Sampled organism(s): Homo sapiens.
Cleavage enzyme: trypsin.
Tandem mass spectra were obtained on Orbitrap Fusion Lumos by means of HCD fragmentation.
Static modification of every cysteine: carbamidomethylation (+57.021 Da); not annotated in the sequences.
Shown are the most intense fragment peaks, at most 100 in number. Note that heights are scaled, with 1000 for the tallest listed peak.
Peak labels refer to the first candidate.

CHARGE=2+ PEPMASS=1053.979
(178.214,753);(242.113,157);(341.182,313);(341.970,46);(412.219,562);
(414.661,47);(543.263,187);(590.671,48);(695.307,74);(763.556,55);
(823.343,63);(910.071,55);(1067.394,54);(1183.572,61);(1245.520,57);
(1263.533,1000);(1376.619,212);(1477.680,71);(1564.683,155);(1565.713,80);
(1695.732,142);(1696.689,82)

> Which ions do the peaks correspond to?
242.113 -> b_2, 341.182 -> b_3, 412.219 -> b_4, 543.263 -> b_5, 823.343 -> y_7, 1245.520 -> y_11-H2O, 1263.533 -> y_11, 1376.619 -> y_12, 1695.732 -> y_15

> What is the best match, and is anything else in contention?
1. [Acetyl]-AQVAMSTLPVEDEESSESR	99%

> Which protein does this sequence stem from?
General transcription factor II-I (GTF2I, P78347), residues 2 to 20.